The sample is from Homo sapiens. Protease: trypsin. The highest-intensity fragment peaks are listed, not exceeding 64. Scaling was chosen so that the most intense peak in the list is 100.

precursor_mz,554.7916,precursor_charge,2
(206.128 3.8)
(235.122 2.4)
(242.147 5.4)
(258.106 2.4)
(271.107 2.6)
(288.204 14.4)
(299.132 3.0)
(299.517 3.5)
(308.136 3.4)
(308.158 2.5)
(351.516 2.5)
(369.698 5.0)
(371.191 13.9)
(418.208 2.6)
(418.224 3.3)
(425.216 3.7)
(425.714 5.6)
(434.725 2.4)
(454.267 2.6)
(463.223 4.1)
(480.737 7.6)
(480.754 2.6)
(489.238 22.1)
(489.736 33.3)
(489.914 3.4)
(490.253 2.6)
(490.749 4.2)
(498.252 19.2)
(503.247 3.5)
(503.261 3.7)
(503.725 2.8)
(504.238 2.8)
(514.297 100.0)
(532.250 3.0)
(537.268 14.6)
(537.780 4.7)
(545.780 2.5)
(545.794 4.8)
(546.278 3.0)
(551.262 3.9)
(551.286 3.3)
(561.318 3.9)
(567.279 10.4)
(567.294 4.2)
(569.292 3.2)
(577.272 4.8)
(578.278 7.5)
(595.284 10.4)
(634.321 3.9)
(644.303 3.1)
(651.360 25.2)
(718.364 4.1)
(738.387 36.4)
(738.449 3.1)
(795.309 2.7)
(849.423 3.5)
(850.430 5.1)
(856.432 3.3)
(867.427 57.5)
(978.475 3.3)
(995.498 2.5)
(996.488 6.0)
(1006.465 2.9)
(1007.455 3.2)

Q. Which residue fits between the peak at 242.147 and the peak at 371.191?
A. The separation is 129.044, consistent with glutamate (E) at residue mass 129.043.

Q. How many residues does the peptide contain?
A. Its length is 9 residues.

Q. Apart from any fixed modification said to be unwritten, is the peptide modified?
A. No modifications to list.

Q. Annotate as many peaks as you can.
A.
288.204 y2 +LR
514.297 y4 +PE
651.360 y5 +H
738.387 y6 +S
369.698 y6 2+
867.427 y7 +E
995.498 y8 +Q
498.252 y8 2+
242.147 b2 +IQ
371.191 b3 +E
595.284 b5 +SH
634.321 y5-NH3
849.423 y7-H2O
425.216 y7-H2O 2+
425.714 y7-NH3 2+
978.475 y8-NH3
489.238 y8-H2O 2+
489.736 y8-NH3 2+
577.272 b5-H2O
545.780 precursor-H2O 2+
546.278 precursor-NH3 2+
258.106 int(QE)

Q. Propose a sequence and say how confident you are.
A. IQESHPELR - confident, 99%

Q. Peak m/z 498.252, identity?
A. The signal at m/z 498.252 is annotated y8 2+: the last 8 residues (QESHPELR), charge 2+.

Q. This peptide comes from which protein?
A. Sideroflexin-1 (SFXN1, Q9H9B4), residues 306 to 314.